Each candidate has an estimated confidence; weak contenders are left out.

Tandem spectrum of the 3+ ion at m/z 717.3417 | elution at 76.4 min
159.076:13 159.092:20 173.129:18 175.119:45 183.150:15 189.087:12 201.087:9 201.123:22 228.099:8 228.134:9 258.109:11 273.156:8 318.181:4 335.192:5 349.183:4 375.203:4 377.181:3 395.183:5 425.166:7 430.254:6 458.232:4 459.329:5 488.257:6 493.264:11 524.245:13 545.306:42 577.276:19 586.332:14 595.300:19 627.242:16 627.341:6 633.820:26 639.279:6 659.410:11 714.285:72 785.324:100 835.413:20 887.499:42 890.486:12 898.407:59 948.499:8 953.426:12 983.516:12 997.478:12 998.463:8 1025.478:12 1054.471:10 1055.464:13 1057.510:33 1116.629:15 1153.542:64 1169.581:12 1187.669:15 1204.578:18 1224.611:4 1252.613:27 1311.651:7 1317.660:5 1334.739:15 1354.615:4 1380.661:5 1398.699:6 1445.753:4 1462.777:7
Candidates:
  VTWAHPEFGQVLASCSFDR - 99%
Formula: C97H140N26O28S | Calculated monoisotopic mass: 2149.0051 Da | Error: -0.9 ppm | Bond coverage: 10 of 18 | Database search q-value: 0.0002 | Source protein: Nucleoporin SEH1 (Seh1l, Q8R2U0) | Residues: 63-81 | Taxon: Mus musculus | Precursor neutral mass: 2149.003 Da
Marked peaks:
mz,ion
175.119,y1
524.245,y4
714.285,y6
785.324,y7
898.407,y8
997.478,y9
201.123,b2
458.232,b4
595.300,b5
1025.478,b9
1153.542,b10
577.276,b10^2
1252.613,b11
173.129,a2
1224.611,a11
159.076,internal-AS
228.134,internal-QV
395.183,internal-WAH
159.092,imm W

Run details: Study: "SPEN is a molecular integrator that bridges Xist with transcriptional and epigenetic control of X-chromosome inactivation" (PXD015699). Sample organism: Mus musculus. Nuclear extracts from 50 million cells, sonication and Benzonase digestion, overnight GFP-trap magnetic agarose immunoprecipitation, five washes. Experimental condition: material: nuclear extract; extract: GFP-trap immunoprecipitate. The protease used was trypsin. Setup: Q Exactive HF-X, HCD.